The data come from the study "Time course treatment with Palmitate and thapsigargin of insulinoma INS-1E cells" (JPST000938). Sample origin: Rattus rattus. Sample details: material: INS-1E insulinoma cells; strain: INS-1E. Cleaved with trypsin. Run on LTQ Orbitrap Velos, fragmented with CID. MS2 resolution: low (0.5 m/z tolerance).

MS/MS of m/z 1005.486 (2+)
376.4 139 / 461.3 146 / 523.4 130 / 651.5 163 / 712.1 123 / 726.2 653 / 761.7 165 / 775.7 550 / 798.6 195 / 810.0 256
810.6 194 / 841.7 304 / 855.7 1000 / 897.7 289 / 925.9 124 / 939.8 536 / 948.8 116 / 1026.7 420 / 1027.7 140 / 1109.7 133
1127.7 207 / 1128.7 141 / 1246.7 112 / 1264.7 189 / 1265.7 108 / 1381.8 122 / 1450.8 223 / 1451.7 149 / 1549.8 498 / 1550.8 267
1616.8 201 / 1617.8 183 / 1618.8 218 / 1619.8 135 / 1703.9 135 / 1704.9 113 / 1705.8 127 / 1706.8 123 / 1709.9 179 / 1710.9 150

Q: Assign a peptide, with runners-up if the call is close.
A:
1. [+304.2054]-AFQFVETHGEVC[+57.0215]PAN (confidence 99%)

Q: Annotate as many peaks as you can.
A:
855.7,b12^2
726.2,b10^2
775.7,b11^2
939.8,b14^2
1549.8,b11
1026.7,b6
897.7,b5
1550.8,b11 iso1
1450.8,b10
1127.7,b7
1616.8,y14-18
798.6,b4
1264.7,b8
1709.9,b12
651.5,b3
1710.9,b12 iso1
1451.7,b10 iso1
461.3,y4
1128.7,b7 iso1
1027.7,b6 iso1
376.4,b1
1109.7,b7-18
523.4,b2
1246.7,b8-18
1265.7,b8 iso1

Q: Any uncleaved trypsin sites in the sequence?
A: It has none.

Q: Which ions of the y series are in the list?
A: y4.

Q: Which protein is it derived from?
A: Thioredoxin-dependent peroxide reductase, mitochondrial (Prdx3, Q9Z0V6, Rattus norvegicus), residues 219 to 233.